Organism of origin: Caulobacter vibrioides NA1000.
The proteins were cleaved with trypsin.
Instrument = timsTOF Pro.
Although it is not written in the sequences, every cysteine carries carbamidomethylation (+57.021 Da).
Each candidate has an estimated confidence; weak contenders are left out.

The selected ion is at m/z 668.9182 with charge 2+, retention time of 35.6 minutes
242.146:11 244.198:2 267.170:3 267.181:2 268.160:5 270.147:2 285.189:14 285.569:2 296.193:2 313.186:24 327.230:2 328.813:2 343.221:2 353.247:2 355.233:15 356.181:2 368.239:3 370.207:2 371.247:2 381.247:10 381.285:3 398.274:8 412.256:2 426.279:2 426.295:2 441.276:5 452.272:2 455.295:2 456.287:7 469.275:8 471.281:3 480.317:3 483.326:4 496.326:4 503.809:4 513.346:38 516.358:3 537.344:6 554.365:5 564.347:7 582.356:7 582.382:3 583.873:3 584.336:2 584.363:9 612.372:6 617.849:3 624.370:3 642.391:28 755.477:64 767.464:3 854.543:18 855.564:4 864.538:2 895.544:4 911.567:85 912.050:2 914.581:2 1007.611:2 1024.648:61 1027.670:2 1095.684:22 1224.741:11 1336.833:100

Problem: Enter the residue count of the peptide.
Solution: Number of residues: 13.

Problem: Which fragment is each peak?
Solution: b3 at 242.146, a4 at 285.189, b4 at 313.186, a5 at 398.274, b5 at 426.279, y8++ at 456.287, y4-NH3 at 496.326, y4 at 513.346, a7 at 554.365, b7-H2O at 564.347, b7 at 582.356, y11++ at 583.873, y12++ at 612.372, y5 at 642.391, y6 at 755.477, y7 at 854.543, y8 at 911.567, y9-NH3 at 1007.611, y9 at 1024.648, y10 at 1095.684, prec at 1336.833

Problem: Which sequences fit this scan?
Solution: IGAALGVIEPLKR, confident

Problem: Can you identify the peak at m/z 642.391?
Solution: At m/z 642.391 the ion is y5, which denotes the last 5 residues (EPLKR), charge 1+.

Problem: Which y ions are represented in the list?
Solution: y4, y5, y6, y7, y8, y9, y10, y11 and y12.

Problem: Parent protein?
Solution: Serine palmitoyltransferase (spt, A0A0H3C7E9), residues 389 to 401.